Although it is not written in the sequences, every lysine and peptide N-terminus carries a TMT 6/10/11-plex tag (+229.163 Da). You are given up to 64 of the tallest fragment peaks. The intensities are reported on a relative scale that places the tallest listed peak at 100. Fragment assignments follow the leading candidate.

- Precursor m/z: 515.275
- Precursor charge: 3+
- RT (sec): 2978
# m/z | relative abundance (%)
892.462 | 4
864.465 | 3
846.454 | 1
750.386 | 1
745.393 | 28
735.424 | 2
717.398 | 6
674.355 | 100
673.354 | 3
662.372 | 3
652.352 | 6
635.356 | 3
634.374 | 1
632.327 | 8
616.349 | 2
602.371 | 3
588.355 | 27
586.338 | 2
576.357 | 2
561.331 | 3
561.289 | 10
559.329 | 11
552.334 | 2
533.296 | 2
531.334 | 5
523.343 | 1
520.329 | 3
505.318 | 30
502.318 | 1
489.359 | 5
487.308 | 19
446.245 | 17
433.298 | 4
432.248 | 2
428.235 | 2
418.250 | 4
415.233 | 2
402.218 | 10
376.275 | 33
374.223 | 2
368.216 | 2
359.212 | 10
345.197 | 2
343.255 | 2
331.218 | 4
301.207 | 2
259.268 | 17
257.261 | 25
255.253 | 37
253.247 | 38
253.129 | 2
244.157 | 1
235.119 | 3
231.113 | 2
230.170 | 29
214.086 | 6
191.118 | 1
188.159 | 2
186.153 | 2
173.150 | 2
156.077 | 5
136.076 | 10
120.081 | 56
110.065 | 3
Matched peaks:
- y1+ +K, 376.275
- y2+ +E, 505.318
- y3+ +M(ox), 652.352
- b1+ +E, 359.212
- b2+ +S, 446.245
- b3+ +L, 559.329
- b4+ +D, 674.355
- b5+ +A, 745.393
- b6+ +F, 892.462
- y2-H2O+, 487.308
- y2-H2O++, 244.157
- y3-CH4SO+, 588.355
- y4-CH4SO+, 735.424
- b2-H2O+, 428.235
- a1+, 331.218
- a2+, 418.250
- a3+, 531.334
- a5+, 717.398
- a6+, 864.465
- imm. F, 120.081
- intact tag, 230.170
Likeliest peptide: ESLDAFM(ox)EK
Chance of being right: 0.99
Runners-up: none in contention
Molecular formula: C62[13C]8H112N12[15N]2O22S
Share of listed intensity explained: 62%
Bond coverage: 8 of 8
Source protein: argininosuccinate synthase (KIW84_054050, A0A9D4WWL8)
Location: 403-411
Species: Pisum sativum
Neutral mass: 1542.803 Da
Residues whose order the peaks leave open: none
Likely also present: AMEALYDSGK, charge 3, m/z 514.95; its peaks: b2+ 432.248, y2+ 433.298, y3+ 520.329, b3+ 561.289, b4+ 632.327, y4+ 635.356

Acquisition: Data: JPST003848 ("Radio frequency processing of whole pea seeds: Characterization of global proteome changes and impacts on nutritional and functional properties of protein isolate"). Sample source (organism): Lathyrus oleraceus subsp. oleraceus. Sample details: material: seed protein isolate. The digesting enzyme was trypsin. Recorded on Q Exactive.